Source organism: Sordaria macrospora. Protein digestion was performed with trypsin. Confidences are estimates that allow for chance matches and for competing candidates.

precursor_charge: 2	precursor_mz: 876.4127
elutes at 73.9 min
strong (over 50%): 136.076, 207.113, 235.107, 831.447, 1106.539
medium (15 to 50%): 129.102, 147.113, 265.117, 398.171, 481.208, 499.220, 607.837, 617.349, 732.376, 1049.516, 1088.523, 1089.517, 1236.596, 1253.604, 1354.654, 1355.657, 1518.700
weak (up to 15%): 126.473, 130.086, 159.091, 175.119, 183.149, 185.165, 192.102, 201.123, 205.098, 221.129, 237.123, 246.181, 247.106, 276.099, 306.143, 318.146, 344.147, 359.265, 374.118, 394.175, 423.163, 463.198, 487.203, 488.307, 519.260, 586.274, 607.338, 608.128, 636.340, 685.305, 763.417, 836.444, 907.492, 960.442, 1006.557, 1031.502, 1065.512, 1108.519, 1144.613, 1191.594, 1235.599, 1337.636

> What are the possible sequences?
SFYTFGW[Dioxidation]VDEELVK
Probability correct: 90%

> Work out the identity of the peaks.
129.10 y1-H2O | 130.09 y1-NH3 | 136.08 imm(Y) | 147.11 y1 | 159.09 imm(W) | 205.10 int FG | 207.11 a2 | 235.11 b2 | 237.12 int YT-CO | 246.18 y2 | 247.11 int YT-H2O | 265.12 int YT | 276.10 int GW[Dioxidation] | 306.14 int TFG | 318.15 int W[Dioxidation]V | 344.15 int VDE | 359.27 y3 | 374.12 int DEE | 398.17 b3 | 423.16 int FGW[Dioxidation] | 481.21 b4-H2O | 487.20 int DEEL | 488.31 y4 | 499.22 b4 | 617.35 y5 | 732.38 y6 | 831.45 y7 | 1031.50 y8-H2O | 1049.52 y8 | 1088.52 y9-H2O | 1089.52 y9-NH3 | 1106.54 y9 | 1235.60 y10-H2O | 1253.60 y10 | 1337.64 y11-NH3 | 1354.65 y11 | 1355.66 y11 isotope

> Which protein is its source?
Peptidase A1 domain-containing protein (SMACR_07843, A0A8S8ZLD4), residues 279 to 292.

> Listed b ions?
b2, b3 and b4.

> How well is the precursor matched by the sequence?
Calculated m/z 876.4118 implies an error of +1.0 ppm.